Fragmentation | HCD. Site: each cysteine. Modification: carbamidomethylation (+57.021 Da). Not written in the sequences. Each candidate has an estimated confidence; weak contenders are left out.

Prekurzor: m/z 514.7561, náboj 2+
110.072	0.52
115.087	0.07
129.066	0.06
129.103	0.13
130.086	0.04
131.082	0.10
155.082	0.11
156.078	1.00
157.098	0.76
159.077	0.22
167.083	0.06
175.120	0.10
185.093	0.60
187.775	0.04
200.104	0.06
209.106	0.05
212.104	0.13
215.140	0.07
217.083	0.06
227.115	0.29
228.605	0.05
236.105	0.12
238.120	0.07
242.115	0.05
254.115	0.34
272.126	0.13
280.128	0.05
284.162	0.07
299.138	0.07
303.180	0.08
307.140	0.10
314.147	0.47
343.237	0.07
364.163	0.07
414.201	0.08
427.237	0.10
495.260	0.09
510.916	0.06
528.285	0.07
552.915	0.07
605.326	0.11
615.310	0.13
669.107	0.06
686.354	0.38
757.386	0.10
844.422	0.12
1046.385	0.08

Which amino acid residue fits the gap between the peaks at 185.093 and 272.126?
Measured gap 87.033 versus residue mass 87.032: a match to serine (S).

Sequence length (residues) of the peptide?
It has 11 residues.

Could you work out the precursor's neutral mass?
It is 1027.498 Da, since (m/z − 1.00728) × 2 gives that value.

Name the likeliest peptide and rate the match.
SPSAASTISAH
Assignment confidence: almost certain, 99%
Runners-up: nothing close

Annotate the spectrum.
imm(H) = 110.072, int(SA-CO) = 131.082, y1 = 156.078, a2 = 157.098, int(SA) = 159.077, b2-H2O = 167.083, b2 = 185.093, y2-H2O = 209.106, int(TI) = 215.140, y2 = 227.115, b3-H2O = 254.115, b3 = 272.126, y3 = 314.147, b5 = 414.201, y4 = 427.237, y5 = 528.285, y6 = 615.310, y7 = 686.354, y8 = 757.386, y9 = 844.422

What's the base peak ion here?
The peak at m/z 156.078 is assigned to y1, which represents the last residue (H), charge 1+.

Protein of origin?
Multiple PDZ domain protein (MPDZ, O75970), residues 236 to 246.

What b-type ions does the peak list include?
b2, b3 and b5.

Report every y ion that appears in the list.
y1, y2, y3, y4, y5, y6, y7, y8 and y9.